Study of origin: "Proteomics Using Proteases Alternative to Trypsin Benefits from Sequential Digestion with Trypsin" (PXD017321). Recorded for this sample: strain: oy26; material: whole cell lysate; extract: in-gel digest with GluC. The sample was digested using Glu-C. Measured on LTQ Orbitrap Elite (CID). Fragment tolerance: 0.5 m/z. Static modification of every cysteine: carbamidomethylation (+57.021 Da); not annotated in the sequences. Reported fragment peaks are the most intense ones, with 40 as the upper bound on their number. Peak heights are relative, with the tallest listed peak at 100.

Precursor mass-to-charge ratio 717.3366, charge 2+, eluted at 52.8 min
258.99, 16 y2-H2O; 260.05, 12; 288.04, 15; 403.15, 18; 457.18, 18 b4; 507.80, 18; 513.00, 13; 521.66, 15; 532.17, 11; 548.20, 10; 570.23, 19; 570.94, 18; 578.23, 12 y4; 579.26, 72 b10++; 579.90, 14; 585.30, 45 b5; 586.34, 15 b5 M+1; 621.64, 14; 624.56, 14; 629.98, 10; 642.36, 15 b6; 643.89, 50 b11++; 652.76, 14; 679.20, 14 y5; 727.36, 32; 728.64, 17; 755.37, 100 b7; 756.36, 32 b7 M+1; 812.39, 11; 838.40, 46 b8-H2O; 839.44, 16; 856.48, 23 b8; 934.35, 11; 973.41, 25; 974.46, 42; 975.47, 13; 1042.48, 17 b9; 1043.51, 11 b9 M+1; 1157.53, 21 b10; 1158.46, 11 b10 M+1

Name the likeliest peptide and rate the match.
ANRDKGITWDEE
Reliability: confident

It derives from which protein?
Cytochrome c (cyc1, P00046), residues 56 to 67.

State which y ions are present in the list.
y4 and y5.

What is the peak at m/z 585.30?
m/z 585.30 is identified as b5, representing the first 5 residues (ANRDK), charge 1+.

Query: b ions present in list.
b4, b5, b6, b7, b8, b9, b10 and b11.